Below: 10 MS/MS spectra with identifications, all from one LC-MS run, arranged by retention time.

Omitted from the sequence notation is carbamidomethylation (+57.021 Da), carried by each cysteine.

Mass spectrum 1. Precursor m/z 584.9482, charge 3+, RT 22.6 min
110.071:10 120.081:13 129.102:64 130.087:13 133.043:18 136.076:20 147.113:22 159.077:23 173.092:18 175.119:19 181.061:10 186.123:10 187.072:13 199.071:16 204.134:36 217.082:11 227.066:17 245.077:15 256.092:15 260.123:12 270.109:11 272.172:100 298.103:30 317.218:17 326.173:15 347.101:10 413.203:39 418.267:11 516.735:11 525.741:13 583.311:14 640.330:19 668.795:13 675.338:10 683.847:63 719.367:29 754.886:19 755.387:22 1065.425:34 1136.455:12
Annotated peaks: y1 +K at 147.113, y2 +G at 204.134, y3 +I at 317.218, y4 +T at 418.267, y10 2+ at 583.311, y11 2+ +N at 640.330, y12 2+ +S at 683.847, y13 2+ +A at 719.367, y14 2+ +A at 754.886, b2 +ED at 245.077, y1-H2O at 129.102, y1-NH3 at 130.087, y2-H2O at 186.123, y12-NH3 2+ at 675.338, b2-H2O at 227.066, b3-H2O at 298.103, a2 at 217.082, internal AS at 159.077, internal DA at 187.072, H immonium at 110.071, Y immonium at 136.076, y14 2+ iso1 at 755.387
Putative IDs:
1. EDAASNYARGHYTIGK (confidence 0.99)
Bonds covered: 9 of 15
Observed mass: 1751.823 Da

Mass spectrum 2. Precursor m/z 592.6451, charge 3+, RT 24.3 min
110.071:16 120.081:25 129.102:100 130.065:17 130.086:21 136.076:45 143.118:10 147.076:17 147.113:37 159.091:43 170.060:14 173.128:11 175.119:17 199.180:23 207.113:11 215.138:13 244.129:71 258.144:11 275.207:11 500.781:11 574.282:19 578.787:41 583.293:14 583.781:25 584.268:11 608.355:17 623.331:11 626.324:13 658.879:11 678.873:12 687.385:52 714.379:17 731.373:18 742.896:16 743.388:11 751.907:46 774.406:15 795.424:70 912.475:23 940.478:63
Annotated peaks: y1 +K at 147.113, y11 2+ at 608.355, y12 2+ +T at 658.879, y13 2+ +G at 687.385, y14 2+ +E at 751.907, y15 2+ +S at 795.424, y1-H2O at 129.102, y1-NH3 at 130.086, y13-NH3 2+ at 678.873, y14-H2O 2+ at 742.896, y14-NH3 2+ at 743.388, F immonium at 120.081, W immonium at 159.091
Putative IDs:
1. WSEGTGTFSPRPRAVK (confidence 0.90)
Bonds covered: 6 of 15
Observed mass: 1774.913 Da

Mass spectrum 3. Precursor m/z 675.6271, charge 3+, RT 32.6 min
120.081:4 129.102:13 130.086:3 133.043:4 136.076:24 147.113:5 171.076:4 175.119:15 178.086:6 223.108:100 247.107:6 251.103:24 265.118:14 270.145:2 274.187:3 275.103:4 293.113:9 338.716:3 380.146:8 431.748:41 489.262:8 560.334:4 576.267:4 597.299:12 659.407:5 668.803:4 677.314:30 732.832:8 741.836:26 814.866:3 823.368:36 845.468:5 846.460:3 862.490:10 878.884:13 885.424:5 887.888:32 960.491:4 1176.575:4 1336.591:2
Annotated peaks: y1 +R at 175.119, y2 +V at 274.187, y5 2+ +VFR at 338.716, y7 +GE at 862.490, y7 2+ at 431.748, y8 2+ +D at 489.262, y10 2+ +SE at 597.299, y11 2+ +C at 677.314, y12 2+ +E at 741.836, y13 2+ +Y at 823.368, y14 2+ +E at 887.888, b2 +SY at 251.103, b3 +E at 380.146, y4-NH3 at 560.334, y7-NH3 at 845.468, y8-NH3 at 960.491, y10-NH3 at 1176.575, y11-NH3 at 1336.591, y11-NH3 2+ at 668.803, y12-H2O 2+ at 732.832, y14-H2O 2+ at 878.884, a2 at 223.108, internal YE-CO at 265.118, internal YE-H2O at 275.103, internal YE at 293.113, F immonium at 120.081, C(cam) immonium at 133.043, Y immonium at 136.076
Putative IDs:
1. SYEYECSEDGEVFRVR (confidence 0.99)
Bonds covered: 10 of 15
Observed mass: 2023.859 Da

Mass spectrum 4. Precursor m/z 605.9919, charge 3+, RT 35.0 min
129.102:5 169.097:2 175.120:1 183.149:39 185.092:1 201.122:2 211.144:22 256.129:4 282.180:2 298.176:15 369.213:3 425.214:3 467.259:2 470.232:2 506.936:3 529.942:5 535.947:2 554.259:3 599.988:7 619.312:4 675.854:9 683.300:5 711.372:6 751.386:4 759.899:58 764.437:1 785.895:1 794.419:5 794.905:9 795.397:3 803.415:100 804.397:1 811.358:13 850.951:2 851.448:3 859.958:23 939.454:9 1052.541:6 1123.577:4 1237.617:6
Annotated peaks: y1 +R at 175.120, y3 +YS at 425.214, y4 +E at 554.259, y5 +E at 683.300, y6 +Q at 811.358, y7 +K at 939.454, y7 2+ at 470.232, y8 +L at 1052.541, y9 +A at 1123.577, y10 +N at 1237.617, y10 2+ at 619.312, y11 2+ +L at 675.854, y12 2+ +A at 711.372, y13 2+ +P at 759.899, y13 3+ at 506.936, y14 2+ +S at 803.415, y14 3+ at 535.947, y15 2+ +L at 859.958, b2 +PL at 211.144, b3 +S at 298.176, b8 at 764.437, y13-NH3 2+ at 751.386, y14-NH3 2+ at 794.905, y15-H2O 2+ at 850.951, y15-NH3 2+ at 851.448, a2 at 183.149, prec-H2O 3+ at 599.988, internal PA at 169.097, internal SP at 185.092, internal LS at 201.122, internal SPA at 256.129, internal PAL at 282.180, internal LSPA at 369.213, internal PALNA at 467.259
Putative IDs:
1. PLSPALNALKQEEYSR (confidence 0.99)
Bonds covered: 14 of 15
Observed mass: 1814.954 Da

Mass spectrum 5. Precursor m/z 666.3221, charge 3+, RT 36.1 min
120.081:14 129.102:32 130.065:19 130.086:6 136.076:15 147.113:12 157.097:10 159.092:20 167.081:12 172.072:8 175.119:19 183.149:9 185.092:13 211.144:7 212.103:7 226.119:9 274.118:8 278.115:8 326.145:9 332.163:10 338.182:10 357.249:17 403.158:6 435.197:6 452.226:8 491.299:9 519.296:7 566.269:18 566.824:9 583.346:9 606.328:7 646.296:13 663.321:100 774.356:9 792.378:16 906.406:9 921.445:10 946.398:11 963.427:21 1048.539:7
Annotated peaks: y1 +R at 175.119, y2 +Y at 338.182, y3 +N at 452.226, y4 +N at 566.269, y5 +P at 663.321, y5 2+ at 332.163, y7 +NE at 906.406, y8 +G at 963.427, b4 at 519.296, b5 +S at 606.328, b7 +WE at 921.445, y3-NH3 at 435.197, y5-NH3 at 646.296, y6-H2O at 774.356, y8-NH3 at 946.398, a4 at 491.299, internal GN at 172.072, internal PN at 212.103, internal SW at 274.118, internal YN at 278.115, internal PNN at 326.145, internal SWE at 403.158, Y immonium at 136.076, W immonium at 159.092
Putative IDs:
1. KYNISWELGNEPNNYR (confidence 0.99)
Bonds covered: 10 of 15
Observed mass: 1995.944 Da

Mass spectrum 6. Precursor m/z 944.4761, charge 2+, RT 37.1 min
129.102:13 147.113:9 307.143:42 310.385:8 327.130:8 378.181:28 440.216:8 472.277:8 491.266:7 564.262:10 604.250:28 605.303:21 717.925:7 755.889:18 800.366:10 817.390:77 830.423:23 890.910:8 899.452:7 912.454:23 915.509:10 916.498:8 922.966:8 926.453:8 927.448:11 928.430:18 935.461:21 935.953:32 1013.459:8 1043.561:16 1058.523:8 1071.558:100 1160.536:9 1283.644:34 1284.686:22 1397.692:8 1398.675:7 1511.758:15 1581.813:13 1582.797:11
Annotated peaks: y1 +K at 147.113, y2 +C at 307.143, y3 +A at 378.181, y4 +L at 491.266, y5 +N at 605.303, y7 +PD at 817.390, y9 +LQ at 1058.523, y11 +LL at 1284.686, b5 at 604.250, b7 +LL at 830.423, b9 +LQ at 1071.558, b11 +PD at 1283.644, b12 +N at 1397.692, b13 2+ +L at 755.889, b14 +A at 1581.813, y1-H2O at 129.102, y7-NH3 at 800.366, y8-H2O at 927.448, y8-NH3 at 928.430, prec-H2O 2+ at 935.461, prec-NH3 2+ at 935.953, internal PDN at 327.130, internal PDNL at 440.216
Putative IDs:
1. TRACDLLLQPDNLACK (confidence 0.99)
Bonds covered: 8 of 15
Observed mass: 1886.938 Da

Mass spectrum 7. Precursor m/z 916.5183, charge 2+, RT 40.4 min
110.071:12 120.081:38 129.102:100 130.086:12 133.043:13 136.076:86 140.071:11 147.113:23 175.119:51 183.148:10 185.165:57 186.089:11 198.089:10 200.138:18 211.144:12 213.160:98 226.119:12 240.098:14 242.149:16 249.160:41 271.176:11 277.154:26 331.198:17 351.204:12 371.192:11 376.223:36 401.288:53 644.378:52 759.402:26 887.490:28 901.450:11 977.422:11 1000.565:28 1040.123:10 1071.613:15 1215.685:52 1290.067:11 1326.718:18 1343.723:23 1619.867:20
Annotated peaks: y1 +R at 175.119, y3 +LL at 401.288, y5 +QD at 644.378, y6 +D at 759.402, y7 +K at 887.490, y8 +L at 1000.565, y9 +A at 1071.613, y11 +GS at 1215.685, y12 +Q at 1343.723, y14 +YL at 1619.867, b2 +VI at 213.160, b3 +Y at 376.223, y2-NH3 at 271.176, y12-NH3 at 1326.718, a2 at 185.165, internal QG at 186.089, internal LQ at 242.149, internal IY-CO at 249.160, internal IY at 277.154, Y immonium at 136.076
Putative IDs:
1. VIYLQGSALKDQDLLR (confidence 0.99)
Bonds covered: 11 of 15
Observed mass: 1831.022 Da

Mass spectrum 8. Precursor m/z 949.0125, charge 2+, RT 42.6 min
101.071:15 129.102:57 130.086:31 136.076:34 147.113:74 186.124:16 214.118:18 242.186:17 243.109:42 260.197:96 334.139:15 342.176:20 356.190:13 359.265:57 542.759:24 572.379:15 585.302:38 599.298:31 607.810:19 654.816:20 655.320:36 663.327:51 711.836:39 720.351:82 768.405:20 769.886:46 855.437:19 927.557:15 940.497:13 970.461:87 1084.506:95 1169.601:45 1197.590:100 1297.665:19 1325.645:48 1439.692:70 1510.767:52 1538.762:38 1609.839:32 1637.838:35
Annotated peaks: y1 +K at 147.113, y2 +L at 260.197, y3 +V at 359.265, y5 +NV at 572.379, y8 +NIQ at 927.557, b5 at 655.320, b6 +L at 768.405, b7 +S at 855.437, b8 +D at 970.461, b9 +N at 1084.506, b9 2+ at 542.759, b10 +I at 1197.590, b10 2+ at 599.298, b11 +Q at 1325.645, b11 2+ at 663.327, b12 +N at 1439.692, b12 2+ at 720.351, b13 +V at 1538.762, b13 2+ at 769.886, b14 +V at 1637.838, y1-H2O at 129.102, y1-NH3 at 130.086, y2-H2O at 242.186, b3-H2O at 334.139, b11-NH3 2+ at 654.816, b12-NH3 2+ at 711.836, a10 at 1169.601, a13 at 1510.767, a14 at 1609.839, prec-NH3 2+ at 940.497, internal NV-CO at 186.124, internal NV at 214.118, internal QN at 243.109, internal QNV at 342.176, internal NIQ at 356.190, Q immonium at 101.071, Y immonium at 136.076
Putative IDs:
1. YSTFRLSDNIQNVVLK (confidence 0.99)
Bonds covered: 11 of 15
Observed mass: 1896.010 Da

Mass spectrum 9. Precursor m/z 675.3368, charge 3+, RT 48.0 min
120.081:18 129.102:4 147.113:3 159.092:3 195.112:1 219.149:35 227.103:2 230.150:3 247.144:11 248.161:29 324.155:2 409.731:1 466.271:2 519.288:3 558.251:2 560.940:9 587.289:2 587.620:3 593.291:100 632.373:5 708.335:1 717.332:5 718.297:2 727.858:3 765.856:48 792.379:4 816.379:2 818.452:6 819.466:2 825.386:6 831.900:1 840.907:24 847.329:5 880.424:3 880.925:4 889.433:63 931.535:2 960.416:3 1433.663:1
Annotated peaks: y1 +K at 147.113, y2 +T at 248.161, y4 +RD at 519.288, y5 +I at 632.373, y6 +W at 818.452, y6 2+ at 409.731, y7 +L at 931.535, y7 2+ at 466.271, y11 2+ at 727.858, y12 2+ +E at 792.379, y13 2+ +P at 840.907, y13 3+ at 560.940, y14 2+ +P at 889.433, y14 3+ at 593.291, b2 +FV at 247.144, y1-H2O at 129.102, y2-H2O at 230.150, y13-H2O 2+ at 831.900, y14-NH3 2+ at 880.925, a2 at 219.149, internal PP at 195.112, internal PE at 227.103, internal PPE at 324.155, F immonium at 120.081, W immonium at 159.092
Putative IDs:
1. FVPPESFCELWIRDTK (confidence 0.99)
Bonds covered: 10 of 15
Observed mass: 2022.989 Da

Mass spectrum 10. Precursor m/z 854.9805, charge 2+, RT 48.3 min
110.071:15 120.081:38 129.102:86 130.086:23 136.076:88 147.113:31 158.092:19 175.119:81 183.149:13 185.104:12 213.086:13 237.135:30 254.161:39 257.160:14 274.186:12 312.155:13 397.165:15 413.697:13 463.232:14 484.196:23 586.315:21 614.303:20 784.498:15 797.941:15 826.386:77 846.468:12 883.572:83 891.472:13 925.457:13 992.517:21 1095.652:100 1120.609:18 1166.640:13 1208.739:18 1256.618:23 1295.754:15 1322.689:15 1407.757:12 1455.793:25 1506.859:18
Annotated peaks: y1 +R at 175.119, y2 +V at 274.186, y8 at 784.498, y9 +V at 883.572, y11 +PD at 1095.652, y12 +L at 1208.739, y13 +S at 1295.754, y14 +C at 1455.793, b2 +PR at 254.161, b5 +CSL at 614.303, b7 +PD at 826.386, b8 +V at 925.457, b8 2+ at 463.232, b13 at 1322.689, y1-NH3 at 158.092, y2-NH3 at 257.160, y15-NH3 2+ at 797.941, b2-NH3 at 237.135, b3-NH3 at 397.165, b4-NH3 at 484.196, a5 at 586.315, prec-NH3 2+ at 846.468, internal PD at 213.086, internal PDV at 312.155
Putative IDs:
1. PRCSLPDVLGVAGLVR (confidence 0.99)
Bonds covered: 9 of 15
Observed mass: 1707.946 Da

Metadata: Frag. method: HCD. The peptides are synthetic standards.